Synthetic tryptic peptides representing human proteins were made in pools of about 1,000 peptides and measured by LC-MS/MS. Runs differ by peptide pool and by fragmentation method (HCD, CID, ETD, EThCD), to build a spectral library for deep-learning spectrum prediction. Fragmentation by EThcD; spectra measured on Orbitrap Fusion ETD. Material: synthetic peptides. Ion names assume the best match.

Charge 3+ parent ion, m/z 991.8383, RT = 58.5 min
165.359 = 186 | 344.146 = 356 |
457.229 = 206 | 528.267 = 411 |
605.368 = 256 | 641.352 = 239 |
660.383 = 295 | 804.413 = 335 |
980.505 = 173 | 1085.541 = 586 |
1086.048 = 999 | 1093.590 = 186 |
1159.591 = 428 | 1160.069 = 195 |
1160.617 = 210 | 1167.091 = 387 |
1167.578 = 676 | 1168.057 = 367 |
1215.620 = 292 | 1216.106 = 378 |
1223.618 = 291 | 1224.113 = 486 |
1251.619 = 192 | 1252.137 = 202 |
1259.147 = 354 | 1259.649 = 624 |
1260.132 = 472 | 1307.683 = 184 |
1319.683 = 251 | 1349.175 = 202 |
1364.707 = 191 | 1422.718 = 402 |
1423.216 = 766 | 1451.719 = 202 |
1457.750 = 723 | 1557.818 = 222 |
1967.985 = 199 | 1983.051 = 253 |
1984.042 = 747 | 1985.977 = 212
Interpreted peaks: 344.146 -> b3, 457.229 -> b4, 528.267 -> b5, 605.368 -> y5, 641.352 -> b6, 804.413 -> b7, 980.505 -> y8, 1085.541 -> y18^2, 1086.048 -> y18^2 13C, 1093.590 -> y9, 1167.091 -> y19^2, 1215.620 -> z20^2, 1223.618 -> y20^2, 1224.113 -> y20^2 13C, 1259.147 -> y21^2, 1259.649 -> y21^2 13C, 1307.683 -> z22^2, 1319.683 -> y11, 1349.175 -> c23^2, 1422.718 -> c24^2, 1423.216 -> c24^2 13C
Assignment: DDIIALYPQLM(+15.99)HLDPEIYPDPLTFK
Estimated confidence: high
PTMs: oxidation on M11
Error: +1.7 ppm
Bond coverage: 11 of 24
Order not fixed by the main ion series: D1-I3, P8-D14, P15-E16, Y18-D20, P21-T23